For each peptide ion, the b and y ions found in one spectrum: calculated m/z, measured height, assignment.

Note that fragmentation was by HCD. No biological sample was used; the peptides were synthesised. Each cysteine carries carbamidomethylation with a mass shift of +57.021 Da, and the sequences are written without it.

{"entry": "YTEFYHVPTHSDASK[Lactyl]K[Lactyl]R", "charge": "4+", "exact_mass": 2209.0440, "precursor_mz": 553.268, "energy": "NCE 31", "ms2": [[635.823, 100, "y10++"], [685.357, 76, "y11++"], [935.479, 65, "y7"], [683.001, 53, "y16+++"], [733.420, 47, "y5"], [536.773, 46, "y8++"], [753.887, 39, "y12++"], [662.383, 38, "y4"], [175.119, 32, "y1"], [606.304, 31, "y14+++"], [265.118, 30, "b2"], [1270.639, 28, "y10"], [848.447, 25, "y6"], [649.318, 24, "y15+++"], [421.179, 23, "b6++"], [587.297, 18, "y9++"], [835.418, 18, "y13++"], [375.235, 17, "y2"], [575.351, 16, "y3"], [908.952, 15, "y14++"], [502.927, 13, "y12+++"], [557.281, 13, "y13+++"], [739.323, 6, "b12++"], [425.865, 6, "b10+++"], [394.161, 5, "b3"], [1173.586, 4, "y9"], [331.695, 4, "y4++"], [367.214, 3, "y5++"], [841.352, 3, "b6"], [940.420, 3, "b7"], [973.474, 2, "y15++"], [1072.538, 2, "y8"], [288.179, 2, "y3++"], [1369.707, 2, "y11"], [1138.520, 2, "b9"], [818.357, 2, "b14++"], [468.243, 1, "y7++"]]}

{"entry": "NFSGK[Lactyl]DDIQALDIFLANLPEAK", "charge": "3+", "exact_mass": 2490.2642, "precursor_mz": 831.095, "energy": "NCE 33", "ms2": [[444.245, 100, "y4"], [742.409, 50, "y7"], [1002.562, 36, "y9"], [855.493, 33, "y8"], [836.342, 23, "b7"], [218.150, 22, "y2"], [1376.633, 20, "b12"], [949.426, 20, "b8"], [671.372, 19, "y6"], [574.765, 15, "b10++"], [1148.522, 15, "b10"], [262.119, 14, "b2"], [539.246, 13, "b9++"], [557.329, 12, "y5"], [1077.485, 12, "b9"], [1230.673, 11, "y11"], [147.113, 11, "y1"], [606.288, 9, "b5"], [475.217, 7, "b8++"], [1115.646, 7, "y10"], [672.382, 6, "y12++"], [418.675, 5, "b7++"], [721.315, 5, "b6"], [406.172, 5, "b4"], [1343.757, 3, "y12"], [347.193, 3, "y3"], [631.307, 3, "b11++"], [1489.717, 3, "b13"], [1261.606, 2, "b11"], [349.151, 2, "b3"]]}

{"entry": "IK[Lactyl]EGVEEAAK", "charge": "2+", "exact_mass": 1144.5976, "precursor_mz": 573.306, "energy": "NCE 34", "ms2": [[832.405, 100, "y8"], [703.362, 55, "y7"], [1032.521, 43, "y9"], [314.207, 34, "b2"], [289.187, 18, "y3"], [516.764, 17, "y9++"], [147.113, 17, "y1"], [547.272, 16, "y5"], [418.230, 14, "y4"], [218.150, 11, "y2"], [443.250, 7, "b3"], [646.341, 6, "y6"], [857.425, 3, "b7"], [728.383, 2, "b6"], [599.340, 2, "b5"], [500.271, 2, "b4"]]}

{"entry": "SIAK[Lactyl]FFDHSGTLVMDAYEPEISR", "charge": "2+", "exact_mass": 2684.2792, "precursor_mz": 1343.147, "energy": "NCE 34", "ms2": [[601.330, 100, "y5"], [964.473, 59, "y8"], [175.119, 53, "y1"], [272.160, 36, "b3"], [1210.541, 27, "y10"], [472.277, 22, "b4"], [201.123, 20, "b2"], [375.235, 19, "y3"], [262.151, 19, "y2"]]}

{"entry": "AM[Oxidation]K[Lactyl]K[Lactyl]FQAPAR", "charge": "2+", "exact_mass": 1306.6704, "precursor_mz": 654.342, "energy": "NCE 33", "ms2": [[689.373, 100, "y6"], [1089.605, 99, "y8"], [889.489, 77, "y7"], [343.209, 53, "y3"], [414.246, 39, "y4"], [542.305, 32, "y5"], [419.196, 25, "b3"], [175.119, 16, "y1"], [545.306, 16, "y8++"], [219.080, 15, "b2"], [619.312, 9, "b4"], [618.824, 4, "y9++"], [246.156, 3, "y2"], [766.380, 2, "b5"], [965.476, 2, "b7"], [894.439, 1, "b6"], [445.248, 1, "y7++"]]}

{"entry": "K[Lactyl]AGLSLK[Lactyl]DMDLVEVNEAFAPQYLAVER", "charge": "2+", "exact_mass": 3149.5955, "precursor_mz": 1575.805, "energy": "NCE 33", "ms2": [[975.526, 100, "y8"], [1046.563, 48, "y9"], [1735.865, 33, "y15"], [1507.754, 28, "y13"], [1193.631, 26, "y10"], [1264.668, 26, "y11"], [329.182, 25, "b3"], [474.267, 20, "y4"], [1606.822, 18, "y14"], [175.119, 15, "y1"], [1393.711, 13, "y12"], [1834.933, 13, "y16"], [442.266, 12, "b4"], [403.230, 10, "y3"], [272.160, 9, "b2"], [957.525, 9, "b8"], [642.382, 8, "b6"], [750.414, 7, "y6"], [304.162, 7, "y2"], [1203.593, 7, "b10"], [587.351, 6, "y5"], [529.298, 6, "b5"], [842.498, 5, "b7"]]}

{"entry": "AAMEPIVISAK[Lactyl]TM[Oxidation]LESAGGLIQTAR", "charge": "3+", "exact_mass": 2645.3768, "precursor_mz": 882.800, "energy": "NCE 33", "ms2": [[815.473, 100, "y8"], [973.543, 53, "y10"], [175.119, 51, "y1"], [1102.585, 45, "y11"], [886.510, 38, "y9"], [758.452, 29, "y7"], [608.338, 27, "y12++"], [403.165, 26, "b4"], [1215.669, 21, "y12"], [588.346, 21, "y5"], [712.370, 20, "b7"], [274.122, 17, "b3"], [475.262, 15, "y4"], [825.454, 14, "b8"], [701.430, 9, "y6"], [347.204, 9, "y3"], [246.156, 8, "y2"], [1362.705, 6, "y13"], [143.081, 5, "b2"], [983.523, 5, "b10"], [1236.640, 4, "b24++"]]}

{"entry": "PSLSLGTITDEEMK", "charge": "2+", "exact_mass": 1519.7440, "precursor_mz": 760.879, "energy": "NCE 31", "ms2": [[1023.466, 100, "y9"], [185.092, 99, "b2"], [1223.582, 55, "y11"], [147.113, 51, "y1"], [752.313, 51, "y6"], [298.176, 50, "b3"], [385.208, 45, "b4"], [966.445, 41, "y8"], [1136.550, 38, "y10"], [536.238, 34, "y4"], [865.397, 30, "y7"], [278.153, 26, "y2"], [1336.667, 23, "y12"], [1423.698, 19, "y13"], [651.265, 16, "y5"], [407.196, 11, "y3"], [498.292, 8, "b5"], [656.361, 5, "b7"], [985.520, 5, "b10"], [433.202, 4, "y7++"], [555.314, 2, "b6"], [1374.646, 1, "b13"], [870.493, 1, "b9"], [512.237, 1, "y9++"], [1114.563, 1, "b11"]]}

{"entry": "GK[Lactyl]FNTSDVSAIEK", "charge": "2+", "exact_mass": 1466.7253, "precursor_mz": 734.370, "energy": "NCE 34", "ms2": [[258.145, 100, "b2"], [1210.595, 47, "y11"], [1063.527, 36, "y10"], [949.484, 29, "y9"], [848.436, 28, "y8"], [547.309, 27, "y5"], [405.213, 16, "b3"], [276.155, 15, "y2"], [389.239, 14, "y3"], [460.277, 13, "y4"], [646.377, 13, "y6"], [761.404, 11, "y7"], [147.113, 10, "y1"], [1192.584, 6, "b11"], [822.363, 4, "b7"], [596.796, 2, "b11++"], [519.256, 1, "b4"], [461.219, 1, "b8++"], [620.304, 1, "b5"], [1079.500, 1, "b10"]]}

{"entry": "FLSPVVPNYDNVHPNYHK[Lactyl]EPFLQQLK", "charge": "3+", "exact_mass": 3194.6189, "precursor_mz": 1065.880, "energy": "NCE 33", "ms2": [[1277.130, 100, "y20++"], [873.519, 66, "y7"], [1713.896, 53, "y13"], [261.160, 50, "b2"], [348.192, 28, "b3"], [516.314, 28, "y4"], [1032.537, 18, "y16++"], [1326.664, 17, "y21++"], [1002.562, 16, "y8"], [388.255, 16, "y3"], [629.398, 16, "y5"], [544.313, 15, "b5"], [857.452, 15, "y13++"], [1202.678, 14, "y9"], [643.381, 14, "b6"], [1424.724, 12, "y23++"], [1339.737, 11, "y10"], [1171.582, 10, "y18++"], [147.113, 10, "y1"], [1090.050, 10, "y17++"], [260.197, 10, "y2"], [1616.843, 9, "y12"], [925.981, 8, "y14++"], [1850.955, 7, "y14"], [445.245, 7, "b4"], [1502.800, 5, "y11"], [1468.722, 5, "b24++"], [315.203, 5, "y5++"], [808.925, 4, "y12++"]]}

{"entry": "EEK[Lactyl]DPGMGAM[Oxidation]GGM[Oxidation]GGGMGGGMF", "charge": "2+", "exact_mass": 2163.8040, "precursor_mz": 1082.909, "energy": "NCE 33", "ms2": [[987.409, 100, "b9"], [859.350, 98, "b7"], [459.209, 68, "b3"], [574.235, 51, "b4"], [297.127, 50, "y2"], [599.232, 47, "y6"], [770.296, 35, "y9"], [259.092, 32, "b2"]]}

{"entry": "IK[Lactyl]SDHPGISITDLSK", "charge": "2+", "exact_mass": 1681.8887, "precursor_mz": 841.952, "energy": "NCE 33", "ms2": [[1030.578, 100, "y10"], [234.145, 57, "y2"], [653.325, 53, "b5"], [1336.674, 46, "b12"], [314.207, 38, "b2"], [147.113, 32, "y1"], [347.229, 30, "y3"], [1369.696, 25, "y13"], [668.841, 23, "b12++"], [563.304, 21, "y5"], [920.484, 19, "b8"], [785.410, 17, "y14++"], [685.352, 17, "y13++"], [763.420, 15, "y7"], [462.256, 14, "y4"], [1449.758, 14, "b13"], [516.266, 14, "b4"], [933.525, 14, "y9"], [1007.516, 13, "b9"], [1167.637, 11, "y11"], [401.239, 9, "b3"], [807.400, 8, "b7"], [1120.600, 8, "b10"], [504.261, 7, "b9++"], [1282.664, 6, "y12"], [1536.790, 5, "b14"], [584.322, 4, "y11++"], [1221.647, 4, "b11"], [676.388, 4, "y6"], [876.504, 3, "y8"], [750.378, 3, "b6"], [641.836, 2, "y12++"], [611.327, 2, "b11++"], [515.793, 2, "y10++"], [1569.812, 2, "y14"], [460.745, 2, "b8++"], [768.899, 2, "b14++"], [725.383, 1, "b13++"]]}

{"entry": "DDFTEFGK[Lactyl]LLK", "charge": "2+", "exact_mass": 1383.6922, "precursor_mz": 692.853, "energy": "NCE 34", "ms2": [[777.487, 100, "y6"], [1007.577, 81, "y8"], [906.529, 74, "y7"], [630.419, 62, "y5"], [231.061, 52, "b2"], [147.113, 33, "y1"], [373.281, 33, "y3"], [260.197, 25, "y2"], [378.130, 20, "b3"], [479.177, 14, "b4"], [573.397, 14, "y4"], [1154.646, 11, "y9"], [608.220, 4, "b5"], [504.292, 2, "y8++"], [755.288, 2, "b6"], [812.310, 1, "b7"], [389.247, 1, "y6++"], [1012.426, 1, "b8"]]}